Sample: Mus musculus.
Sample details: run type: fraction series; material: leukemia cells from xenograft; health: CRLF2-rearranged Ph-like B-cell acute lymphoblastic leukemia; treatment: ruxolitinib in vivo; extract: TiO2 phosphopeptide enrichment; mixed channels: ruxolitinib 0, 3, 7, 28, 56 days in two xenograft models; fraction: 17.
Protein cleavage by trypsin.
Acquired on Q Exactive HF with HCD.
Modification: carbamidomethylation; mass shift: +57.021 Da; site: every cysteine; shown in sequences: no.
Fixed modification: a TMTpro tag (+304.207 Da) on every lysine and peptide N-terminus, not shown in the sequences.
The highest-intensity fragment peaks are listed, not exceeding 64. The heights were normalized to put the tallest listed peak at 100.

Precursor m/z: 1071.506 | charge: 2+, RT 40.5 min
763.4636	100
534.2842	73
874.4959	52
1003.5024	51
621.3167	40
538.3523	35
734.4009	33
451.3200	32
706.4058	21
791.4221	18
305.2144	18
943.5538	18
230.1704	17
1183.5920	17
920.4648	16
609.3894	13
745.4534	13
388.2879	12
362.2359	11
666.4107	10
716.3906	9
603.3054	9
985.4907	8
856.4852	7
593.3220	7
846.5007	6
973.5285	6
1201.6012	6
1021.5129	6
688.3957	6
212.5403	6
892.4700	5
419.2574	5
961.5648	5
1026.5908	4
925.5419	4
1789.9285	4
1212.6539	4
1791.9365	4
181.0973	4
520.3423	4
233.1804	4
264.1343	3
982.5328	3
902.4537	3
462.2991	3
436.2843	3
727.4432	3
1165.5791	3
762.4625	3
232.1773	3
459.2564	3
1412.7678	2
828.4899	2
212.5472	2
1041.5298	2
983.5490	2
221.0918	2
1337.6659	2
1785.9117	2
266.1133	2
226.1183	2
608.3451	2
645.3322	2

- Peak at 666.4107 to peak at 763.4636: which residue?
  Delta = 97.0529; match: proline (P) (residue mass 97.0528).

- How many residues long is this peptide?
  Length: 15 residues.

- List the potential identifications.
  GGDSIGET[+79.9663]PT[+79.9663]PGASK
P(correct): 99%
Alternatives: none close

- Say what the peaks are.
  226.12 int(PGA), 305.21 whole tag, 362.24 b1, 419.26 b2, 451.32 y1, 520.34 y2-H2O, 534.28 b3, 538.35 y2, 593.32 a4, 603.31 b4-H2O, 609.39 y3, 621.32 b4, 666.41 y4, 706.41 a5, 716.39 b5-H2O, 734.40 b5, 745.45 y5-H2O, 763.46 y5, 791.42 b6, 846.50 y6-H3PO4, 892.47 a7, 902.45 b7-H2O, 920.46 b7, 943.55 y7-H3PO4, 1003.50 b8-H3PO4, 1041.53 y7